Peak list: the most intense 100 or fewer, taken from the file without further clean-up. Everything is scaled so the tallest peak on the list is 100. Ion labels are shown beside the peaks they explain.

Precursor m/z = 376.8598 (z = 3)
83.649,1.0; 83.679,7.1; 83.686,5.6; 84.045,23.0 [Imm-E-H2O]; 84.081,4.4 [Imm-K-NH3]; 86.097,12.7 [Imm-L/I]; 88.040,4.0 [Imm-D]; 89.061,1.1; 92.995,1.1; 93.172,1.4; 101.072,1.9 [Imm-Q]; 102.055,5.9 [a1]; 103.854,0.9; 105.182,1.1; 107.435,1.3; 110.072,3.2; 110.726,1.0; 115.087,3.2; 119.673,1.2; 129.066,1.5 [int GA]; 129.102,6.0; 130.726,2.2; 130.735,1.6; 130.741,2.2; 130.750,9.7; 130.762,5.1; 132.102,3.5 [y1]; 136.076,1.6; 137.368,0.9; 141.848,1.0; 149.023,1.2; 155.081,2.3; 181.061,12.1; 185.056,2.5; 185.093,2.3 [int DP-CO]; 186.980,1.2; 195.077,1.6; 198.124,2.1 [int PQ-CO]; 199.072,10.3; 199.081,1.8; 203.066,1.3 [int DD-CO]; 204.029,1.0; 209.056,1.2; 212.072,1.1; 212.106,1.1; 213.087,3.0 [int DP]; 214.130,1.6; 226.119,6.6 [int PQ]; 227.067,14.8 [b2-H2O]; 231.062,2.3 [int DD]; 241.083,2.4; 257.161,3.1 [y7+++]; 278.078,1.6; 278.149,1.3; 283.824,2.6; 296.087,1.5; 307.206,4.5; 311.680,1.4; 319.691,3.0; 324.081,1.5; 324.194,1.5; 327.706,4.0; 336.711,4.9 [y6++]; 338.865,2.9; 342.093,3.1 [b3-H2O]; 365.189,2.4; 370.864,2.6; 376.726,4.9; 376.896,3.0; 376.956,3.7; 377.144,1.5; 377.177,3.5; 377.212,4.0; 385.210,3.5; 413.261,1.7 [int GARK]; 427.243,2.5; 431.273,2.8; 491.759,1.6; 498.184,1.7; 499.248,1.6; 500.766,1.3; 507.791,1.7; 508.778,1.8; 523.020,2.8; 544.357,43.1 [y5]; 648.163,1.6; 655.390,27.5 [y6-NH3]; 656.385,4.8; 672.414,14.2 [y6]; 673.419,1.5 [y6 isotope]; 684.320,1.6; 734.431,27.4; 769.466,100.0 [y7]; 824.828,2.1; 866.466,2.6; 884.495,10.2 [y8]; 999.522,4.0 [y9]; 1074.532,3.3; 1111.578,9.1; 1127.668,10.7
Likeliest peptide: EDDPQGARKI
Probability correct: 0.99
Calculated mass: 1127.5571 Da
Precursor error: +0.4 ppm
Bond coverage: 6 of 9
Species: Homo sapiens

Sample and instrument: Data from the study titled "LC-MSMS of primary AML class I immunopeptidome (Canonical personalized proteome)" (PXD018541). Taxonomy: Homo sapiens. Conditions of this sample: material: xenograft tumor from NSG mouse; clinical group: acute myeloid leukemia; extract: MHC class I peptides. No protease step here; the peptides were measured undigested. Recorded on Q Exactive HF.